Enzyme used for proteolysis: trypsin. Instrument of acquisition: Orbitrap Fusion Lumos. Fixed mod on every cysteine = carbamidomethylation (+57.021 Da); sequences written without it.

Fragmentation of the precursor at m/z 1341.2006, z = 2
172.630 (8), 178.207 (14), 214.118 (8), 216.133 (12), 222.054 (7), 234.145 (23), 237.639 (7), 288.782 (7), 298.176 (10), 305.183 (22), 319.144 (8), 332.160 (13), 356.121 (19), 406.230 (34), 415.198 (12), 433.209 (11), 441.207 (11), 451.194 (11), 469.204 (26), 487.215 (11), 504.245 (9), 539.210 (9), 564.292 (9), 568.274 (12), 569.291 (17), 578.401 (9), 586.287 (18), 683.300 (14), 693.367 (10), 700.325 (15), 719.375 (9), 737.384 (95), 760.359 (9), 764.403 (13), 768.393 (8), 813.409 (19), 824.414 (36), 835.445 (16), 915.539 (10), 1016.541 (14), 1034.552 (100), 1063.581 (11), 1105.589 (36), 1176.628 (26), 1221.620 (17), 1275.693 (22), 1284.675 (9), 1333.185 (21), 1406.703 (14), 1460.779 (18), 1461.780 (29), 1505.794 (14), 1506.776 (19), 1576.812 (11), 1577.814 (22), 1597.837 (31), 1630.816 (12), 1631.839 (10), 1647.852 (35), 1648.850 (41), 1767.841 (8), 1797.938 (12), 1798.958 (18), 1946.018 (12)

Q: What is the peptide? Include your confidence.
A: N(deam)GGGSIVNIASIHGQVAAPLSPAYTASK (confidence 95%)

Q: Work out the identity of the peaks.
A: 214.118 int. VN; 216.133 y2-H2O; 234.145 y2; 298.176 int. PLS; 305.183 y3; 332.160 int. PAY; 356.121 b5-H2O; 406.230 y4; 433.209 int. PAYT; 469.204 b6-H2O; 487.215 b6; 504.245 int. PAYTA; 568.274 b7-H2O; 569.291 y5; 586.287 b7; 683.300 b8-NH3; 693.367 y14-H2O 2+; 700.325 b8; 719.375 y7-H2O; 737.384 y7; 813.409 b9; 824.414 y8; 1016.541 y10-H2O; 1034.552 y10; 1105.589 y11; 1176.628 y12; 1221.620 b13; 1275.693 y13; 1406.703 b15; 1460.779 y15; 1461.780 y15 M+1; 1576.812 b17; 1597.837 y16; 1630.816 b18-NH3; 1647.852 b18; 1648.850 b18 M+1; 1797.938 y18

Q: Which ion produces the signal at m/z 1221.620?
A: m/z 1221.620 = b13; the first 13 residues (NGGGSIVNIASIH), charge 1+.

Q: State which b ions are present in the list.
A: b6, b7, b8, b9, b13, b15, b17 and b18.

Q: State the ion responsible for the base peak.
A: What appears at m/z 1034.552 is y10, namely the last 10 residues (PLSPAYTASK), charge 1+.

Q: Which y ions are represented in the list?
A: y2, y3, y4, y5, y7, y8, y10, y11, y12, y13, y15, y16 and y18.